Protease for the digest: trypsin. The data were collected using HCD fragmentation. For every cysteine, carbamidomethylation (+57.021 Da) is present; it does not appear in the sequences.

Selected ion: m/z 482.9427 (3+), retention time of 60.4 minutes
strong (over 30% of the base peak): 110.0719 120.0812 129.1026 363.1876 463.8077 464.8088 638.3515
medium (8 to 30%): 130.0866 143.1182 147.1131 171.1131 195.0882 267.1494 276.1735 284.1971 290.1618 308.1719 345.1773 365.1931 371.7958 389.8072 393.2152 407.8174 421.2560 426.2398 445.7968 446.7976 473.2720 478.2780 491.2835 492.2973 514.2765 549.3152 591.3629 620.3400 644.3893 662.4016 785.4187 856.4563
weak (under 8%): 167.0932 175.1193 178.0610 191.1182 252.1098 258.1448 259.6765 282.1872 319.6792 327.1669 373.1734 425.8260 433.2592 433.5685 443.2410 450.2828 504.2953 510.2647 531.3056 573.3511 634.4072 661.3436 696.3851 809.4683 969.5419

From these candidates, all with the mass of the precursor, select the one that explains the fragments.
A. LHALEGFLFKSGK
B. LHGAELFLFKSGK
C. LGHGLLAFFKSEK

Answer: C
b and y ions matched to peaks: 1 for A, 2 for B and 16 for C.

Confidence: firm, 99%
Peak identities: 110.0719 -> immonium H; 120.0812 -> immonium F; 129.1026 -> y1-H2O; 130.0866 -> y1-NH3; 143.1182 -> a2; 147.1131 -> y1; 167.0932 -> internal-GH-CO; 171.1131 -> b2; 195.0882 -> internal-GH; 252.1098 -> internal-GHG; 258.1448 -> y2-H2O; 276.1735 -> internal-FK; 284.1971 -> internal-GLL; 290.1618 -> b3-H2O; 308.1719 -> b3; 319.6792 -> y5(2+); 345.1773 -> y3-H2O; 363.1876 -> y3; 365.1931 -> b4; 393.2152 -> y6(2+); 421.2560 -> internal-HGLL; 426.2398 -> y11(3+); 450.2828 -> a5; 473.2720 -> y4-H2O; 478.2780 -> b5; 491.2835 -> y4; 573.3511 -> b6-H2O; 591.3629 -> b6; 620.3400 -> y5-H2O; 634.4072 -> a7; 638.3515 -> y5; 644.3893 -> b7-H2O; 662.4016 -> b7; 785.4187 -> y6; 809.4683 -> b8; 856.4563 -> y7; 969.5419 -> y8